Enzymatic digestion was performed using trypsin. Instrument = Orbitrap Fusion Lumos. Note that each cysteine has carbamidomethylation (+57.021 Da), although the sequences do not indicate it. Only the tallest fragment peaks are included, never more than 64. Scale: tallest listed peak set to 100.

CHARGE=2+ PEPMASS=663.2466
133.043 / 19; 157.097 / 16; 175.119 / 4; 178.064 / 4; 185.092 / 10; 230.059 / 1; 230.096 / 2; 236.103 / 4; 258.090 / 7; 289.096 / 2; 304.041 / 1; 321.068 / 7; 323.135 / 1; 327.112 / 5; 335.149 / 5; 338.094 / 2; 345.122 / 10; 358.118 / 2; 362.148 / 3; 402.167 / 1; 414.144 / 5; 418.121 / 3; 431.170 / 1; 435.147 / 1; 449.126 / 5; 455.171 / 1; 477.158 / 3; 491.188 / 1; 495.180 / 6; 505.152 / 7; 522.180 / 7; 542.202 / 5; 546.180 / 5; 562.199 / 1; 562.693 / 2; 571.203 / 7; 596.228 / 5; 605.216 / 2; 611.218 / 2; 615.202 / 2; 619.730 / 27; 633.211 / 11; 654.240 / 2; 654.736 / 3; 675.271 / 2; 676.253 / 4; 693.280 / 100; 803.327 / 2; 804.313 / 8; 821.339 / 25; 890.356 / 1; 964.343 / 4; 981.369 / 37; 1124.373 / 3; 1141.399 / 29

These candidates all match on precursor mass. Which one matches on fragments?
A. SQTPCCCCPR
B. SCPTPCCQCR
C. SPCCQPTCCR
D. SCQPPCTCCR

C fits best. Count of matched b and y ions: 2 for A, 6 for B, 15 for C and 5 for D.

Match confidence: confident, 99%
Labelled peaks:
* 133.043 = imm(C(cam))
* 157.097 = a2
* 175.119 = y1
* 185.092 = b2
* 230.096 = internal-PC-CO
* 258.090 = internal-PC
* 289.096 = internal-CQ
* 321.068 = internal-CC
* 327.112 = b3-H2O
* 335.149 = y2
* 345.122 = b3
* 402.167 = y6-H2O 2+
* 418.121 = internal-PCC
* 449.126 = internal-CCQ
* 477.158 = a4
* 491.188 = y7 2+
* 495.180 = y3
* 505.152 = b4
* 546.180 = internal-PCCQ
* 562.199 = y8-H2O 2+
* 562.693 = y8-NH3 2+
* 571.203 = y8 2+
* 596.228 = y4
* 605.216 = a5
* 611.218 = y9-NH3 2+
* 615.202 = b5-H2O
* 619.730 = y9 2+
* 633.211 = b5
* 654.240 = prec-H2O 2+
* 654.736 = prec-NH3 2+
* 675.271 = y5-H2O
* 676.253 = y5-NH3
* 693.280 = y5
* 803.327 = y6-H2O
* 804.313 = y6-NH3
* 821.339 = y6
* 964.343 = y7-NH3
* 981.369 = y7
* 1124.373 = y8-NH3
* 1141.399 = y8